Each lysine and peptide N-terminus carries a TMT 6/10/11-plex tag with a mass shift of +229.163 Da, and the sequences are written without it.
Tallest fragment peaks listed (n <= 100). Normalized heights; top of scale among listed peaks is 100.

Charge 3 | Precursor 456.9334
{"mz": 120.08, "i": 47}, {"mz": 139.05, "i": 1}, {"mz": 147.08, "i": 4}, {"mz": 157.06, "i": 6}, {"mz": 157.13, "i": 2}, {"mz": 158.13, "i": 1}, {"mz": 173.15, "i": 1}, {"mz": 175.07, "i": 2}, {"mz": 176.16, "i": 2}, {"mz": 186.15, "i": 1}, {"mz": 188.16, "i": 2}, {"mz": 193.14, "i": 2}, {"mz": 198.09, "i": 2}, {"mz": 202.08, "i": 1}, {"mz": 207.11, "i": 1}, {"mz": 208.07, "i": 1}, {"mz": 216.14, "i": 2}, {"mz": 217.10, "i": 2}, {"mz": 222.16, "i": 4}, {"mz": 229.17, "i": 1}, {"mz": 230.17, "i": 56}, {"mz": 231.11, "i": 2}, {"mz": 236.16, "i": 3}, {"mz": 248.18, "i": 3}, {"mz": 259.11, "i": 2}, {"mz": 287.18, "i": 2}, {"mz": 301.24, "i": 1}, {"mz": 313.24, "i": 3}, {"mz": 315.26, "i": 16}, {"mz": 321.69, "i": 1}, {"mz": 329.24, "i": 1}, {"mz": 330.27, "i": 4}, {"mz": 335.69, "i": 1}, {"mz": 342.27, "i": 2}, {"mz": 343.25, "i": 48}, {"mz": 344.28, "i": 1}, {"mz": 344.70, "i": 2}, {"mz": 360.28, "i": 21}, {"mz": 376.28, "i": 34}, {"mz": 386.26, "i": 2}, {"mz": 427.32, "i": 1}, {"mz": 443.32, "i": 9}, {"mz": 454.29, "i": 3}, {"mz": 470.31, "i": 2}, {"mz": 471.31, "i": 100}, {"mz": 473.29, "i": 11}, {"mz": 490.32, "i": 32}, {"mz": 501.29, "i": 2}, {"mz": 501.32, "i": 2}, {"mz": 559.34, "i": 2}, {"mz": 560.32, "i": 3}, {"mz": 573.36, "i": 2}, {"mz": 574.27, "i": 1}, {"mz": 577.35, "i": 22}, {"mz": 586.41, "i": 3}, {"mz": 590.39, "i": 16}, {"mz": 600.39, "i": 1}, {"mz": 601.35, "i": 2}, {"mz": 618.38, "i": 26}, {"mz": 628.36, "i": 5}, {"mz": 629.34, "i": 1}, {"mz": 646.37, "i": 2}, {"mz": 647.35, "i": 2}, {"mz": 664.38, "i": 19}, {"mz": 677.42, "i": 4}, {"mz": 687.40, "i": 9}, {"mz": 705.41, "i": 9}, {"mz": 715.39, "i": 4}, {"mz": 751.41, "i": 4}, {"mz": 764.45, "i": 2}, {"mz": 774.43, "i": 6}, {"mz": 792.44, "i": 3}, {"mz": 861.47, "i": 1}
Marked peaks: y_1 +K at 376.28, y_2 +N at 490.32, y_3 +S at 577.35, y_4 +S at 664.38, y_5 +S at 751.41, b_1 +I at 343.25, b_2 +Q at 471.31, b_3 +F at 618.38, b_4 +S at 705.41, b_5 +S at 792.44, y_2-17 at 473.29, y_3-18 at 559.34, y_3-17 at 560.32, y_4-18 at 646.37, y_4-17 at 647.35, b_2-17 at 454.29, b_3-17 at 601.35, b_4-18 at 687.40, b_5-18 at 774.43, b_6-18 at 861.47, a_1 at 315.26, a_2 at 443.32, a_3 at 590.39, a_4 at 677.42, a_5 at 764.45, int(SS-28) at 147.08, int(SS-18) at 157.06, int(SS) at 175.07, int(SN) at 202.08, imm(F) at 120.08, cleaved tag at 230.17
ID: IQFSSSNK 99%
Mods: only the fixed ones
Molecular formula: C55[13C]8H103N13[15N]2O18
Calculated monoisotopic mass: 1367.7815 Da
Cleavages seen: 7 of 7
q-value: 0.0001
Order taken from the database: none

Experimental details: The origin of the sample is Drosophila melanogaster. Sample conditions: run type: fraction series; strain: w1118; material: thorax (skeletal muscle), male; mixed conditions: age 1 week and 8 weeks; fraction: 6. Proteins were proteolysed with trypsin. The instrument in this experiment was Orbitrap Fusion; ions were fragmented by HCD.